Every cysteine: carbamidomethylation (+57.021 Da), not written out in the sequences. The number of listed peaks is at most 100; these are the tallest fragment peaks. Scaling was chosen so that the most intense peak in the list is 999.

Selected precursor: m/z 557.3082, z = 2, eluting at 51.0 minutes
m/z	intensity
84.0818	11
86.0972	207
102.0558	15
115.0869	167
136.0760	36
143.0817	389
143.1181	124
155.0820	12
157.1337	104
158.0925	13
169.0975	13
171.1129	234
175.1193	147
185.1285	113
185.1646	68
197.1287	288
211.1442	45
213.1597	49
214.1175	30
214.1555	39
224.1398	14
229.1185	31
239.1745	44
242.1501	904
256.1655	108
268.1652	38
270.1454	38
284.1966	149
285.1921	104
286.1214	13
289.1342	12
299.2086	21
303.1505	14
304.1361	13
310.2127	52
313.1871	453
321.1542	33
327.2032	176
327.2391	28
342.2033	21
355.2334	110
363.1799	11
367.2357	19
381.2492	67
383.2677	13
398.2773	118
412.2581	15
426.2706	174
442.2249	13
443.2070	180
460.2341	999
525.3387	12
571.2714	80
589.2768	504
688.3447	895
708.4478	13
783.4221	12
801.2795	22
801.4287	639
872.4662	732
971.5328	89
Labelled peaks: y1 at 175.1193, y3 at 363.1799, y4 at 460.2341, y5 at 589.2768, y6 at 688.3447, y7 at 801.4287, y8 at 872.4662, y9 at 971.5328, b2 at 143.0817, b3 at 242.1501, b4 at 313.1871, b5 at 426.2706, b6 at 525.3387, y1-NH3 at 158.0925, y2-NH3 at 289.1342, y4-H2O at 442.2249, y4-NH3 at 443.2070, y5-H2O at 571.2714, y7-H2O at 783.4221, b3-H2O at 224.1398, a2 at 115.0869, a3 at 214.1555, a4 at 285.1921, a5 at 398.2773, int AV-CO at 143.1181, int PG at 155.0820, int AL-CO at 157.1337, int AV at 171.1129, int AL at 185.1285, int LV-CO at 185.1646, int LV at 213.1597, int VE at 229.1185, int VAL at 284.1966, int PGM at 286.1214, int LVE at 342.2033, int AVAL at 355.2334, int VALV at 383.2677, imm. L/I at 86.0972, imm. E at 102.0558
Best candidate: AAVALVEPGMR
ID confidence: almost certain
Modifications: none
Chemical formula: C48H84N14O14S
Error: +0.6 ppm
Bond coverage: 8 of 10
From protein: Ribose-5-phosphate isomerase A (rpiA, A1B891)
Organism: Paracoccus denitrificans
Residues the ladder does not order: G9-M10

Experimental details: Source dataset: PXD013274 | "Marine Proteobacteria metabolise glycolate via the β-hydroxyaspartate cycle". The material is from Paracoccus denitrificans PD1222. Recorded for this sample: strain: PD1222; material: cells; time: mid-exponential phase; extract: SDS lysate, tryptic peptides (SP3). The protease here was trypsin. Acquisition was done on Q Exactive.